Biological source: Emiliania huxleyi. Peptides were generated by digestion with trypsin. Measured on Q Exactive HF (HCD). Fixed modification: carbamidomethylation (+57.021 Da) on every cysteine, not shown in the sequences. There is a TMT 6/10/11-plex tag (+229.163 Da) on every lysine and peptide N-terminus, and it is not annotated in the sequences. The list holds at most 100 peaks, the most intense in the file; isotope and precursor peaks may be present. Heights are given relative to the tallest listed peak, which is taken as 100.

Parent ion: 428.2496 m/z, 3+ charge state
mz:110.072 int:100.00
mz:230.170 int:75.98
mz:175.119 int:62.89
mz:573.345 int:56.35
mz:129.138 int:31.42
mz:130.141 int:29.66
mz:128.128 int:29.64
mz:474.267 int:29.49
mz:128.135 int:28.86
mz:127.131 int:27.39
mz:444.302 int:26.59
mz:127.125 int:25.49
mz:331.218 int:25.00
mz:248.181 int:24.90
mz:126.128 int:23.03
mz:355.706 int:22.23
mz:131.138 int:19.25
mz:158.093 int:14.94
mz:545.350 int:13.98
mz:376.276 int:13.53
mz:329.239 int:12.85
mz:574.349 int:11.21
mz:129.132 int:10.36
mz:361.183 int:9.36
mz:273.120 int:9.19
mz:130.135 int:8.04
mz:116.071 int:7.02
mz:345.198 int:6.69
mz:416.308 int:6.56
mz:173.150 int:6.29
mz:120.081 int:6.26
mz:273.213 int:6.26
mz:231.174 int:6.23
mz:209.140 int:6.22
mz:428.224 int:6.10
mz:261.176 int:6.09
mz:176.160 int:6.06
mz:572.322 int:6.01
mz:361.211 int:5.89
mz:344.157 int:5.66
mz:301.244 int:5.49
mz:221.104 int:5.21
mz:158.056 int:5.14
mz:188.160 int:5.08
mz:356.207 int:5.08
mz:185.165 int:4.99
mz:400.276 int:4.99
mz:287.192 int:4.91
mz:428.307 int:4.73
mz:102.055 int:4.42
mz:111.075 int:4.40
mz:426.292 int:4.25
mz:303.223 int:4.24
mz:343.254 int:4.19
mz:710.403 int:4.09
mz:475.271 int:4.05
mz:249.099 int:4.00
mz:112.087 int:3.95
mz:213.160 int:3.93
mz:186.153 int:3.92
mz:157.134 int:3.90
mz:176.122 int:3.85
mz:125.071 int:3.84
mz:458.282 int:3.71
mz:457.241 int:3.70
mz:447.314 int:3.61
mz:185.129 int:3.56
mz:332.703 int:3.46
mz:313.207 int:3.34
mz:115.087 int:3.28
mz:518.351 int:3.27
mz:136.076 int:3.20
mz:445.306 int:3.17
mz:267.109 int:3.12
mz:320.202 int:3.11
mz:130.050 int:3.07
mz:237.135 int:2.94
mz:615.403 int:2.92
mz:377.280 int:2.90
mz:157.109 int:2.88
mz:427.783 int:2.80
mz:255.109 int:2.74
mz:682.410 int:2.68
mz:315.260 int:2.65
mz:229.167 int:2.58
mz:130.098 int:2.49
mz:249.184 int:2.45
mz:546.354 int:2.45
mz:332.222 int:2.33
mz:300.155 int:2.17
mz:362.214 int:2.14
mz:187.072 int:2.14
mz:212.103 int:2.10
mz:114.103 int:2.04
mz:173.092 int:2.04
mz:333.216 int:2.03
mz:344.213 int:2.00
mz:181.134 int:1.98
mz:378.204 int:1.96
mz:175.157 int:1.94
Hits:
#1 TLEHVLADR: confident
Modifications: only the fixed ones | Chemical formula: C53[13C]4H96N15[15N]O17 | Share of listed intensity explained: 78% | Bonds covered: 7 of 8 | Neutral mass: 1281.727 Da | Order taken from the database: A7-D8
Annotated peaks:
110.072: H immonium
230.170: intact tag
175.119: y1
573.345: b3
129.138: reporter ion
130.141: reporter ion
128.128: reporter ion
474.267: y4
128.135: reporter ion
127.131: reporter ion
444.302: b2
127.125: reporter ion
331.218: b1
126.128: reporter ion
355.706: b4^2+
131.138: reporter ion
158.093: y1-NH3
545.350: a3
574.349: b3 13C
129.132: reporter ion
361.183: y3
273.120: y2-NH3
130.135: reporter ion
416.308: a2
231.174: intact tag 13C
209.140: internal HV-CO
344.157: y3-NH3
356.207: b4^2+ 13C
185.165: internal VL-CO
102.055: E immonium
111.075: H immonium 13C
426.292: b2-H2O
303.223: a1
710.403: b4
475.271: y4 13C
249.099: internal EH-H2O
112.087: R-NH3 immonium
213.160: internal VL
157.134: internal LA-CO
176.122: y1 13C
457.241: y4-NH3
185.129: internal LA
445.306: b2 13C
267.109: internal EH
237.135: internal HV
157.109: y1-H2O
682.410: a4
546.354: a3 13C
332.222: b1 13C
300.155: internal LAD
187.072: internal AD